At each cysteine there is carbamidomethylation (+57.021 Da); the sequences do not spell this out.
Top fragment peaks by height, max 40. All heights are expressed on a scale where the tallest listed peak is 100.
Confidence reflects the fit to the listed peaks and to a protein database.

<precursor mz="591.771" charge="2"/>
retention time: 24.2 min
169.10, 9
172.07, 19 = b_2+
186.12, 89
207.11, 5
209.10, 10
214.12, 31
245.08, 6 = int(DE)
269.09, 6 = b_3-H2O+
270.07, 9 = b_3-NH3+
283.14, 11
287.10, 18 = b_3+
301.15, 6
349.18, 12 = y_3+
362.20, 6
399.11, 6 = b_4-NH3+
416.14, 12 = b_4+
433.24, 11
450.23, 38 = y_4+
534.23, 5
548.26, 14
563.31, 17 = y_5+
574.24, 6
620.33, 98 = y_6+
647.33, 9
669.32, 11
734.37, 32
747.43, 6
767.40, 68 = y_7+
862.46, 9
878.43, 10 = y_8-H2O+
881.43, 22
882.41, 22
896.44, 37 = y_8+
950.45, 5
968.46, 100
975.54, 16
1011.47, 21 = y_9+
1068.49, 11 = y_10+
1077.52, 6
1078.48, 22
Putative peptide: NGDEFGLTSSR
Estimated confidence: secure
Molecular formula: C48H75N15O20; Calculated mass: 1181.5313 Da; Cleavages seen: 8 of 10; Protein match: Serine/threonine-protein kinase TOR1 (TOR1, P35169); Protein positions: 46-56
Likely interfering peptide: NVSFSVDAQSK/2 at m/z 591.29, with b_2+ 214.12, b_3+ 301.15, y_3+ 362.20, y_4+ 433.24, y_5+ 548.26, y_6+ 647.33, y_7+ 734.37, y_8+ 881.43, y_9+ 968.46

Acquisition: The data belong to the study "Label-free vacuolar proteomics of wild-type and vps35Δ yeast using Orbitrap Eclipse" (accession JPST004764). The biological material was derived from Saccharomyces cerevisiae. Sample conditions: strain: BY4741; material: isolated vacuoles; genotype: vps35 deletion; time: stationary phase. Proteolysis: trypsin. Spectra were recorded on Orbitrap Eclipse using HCD fragmentation.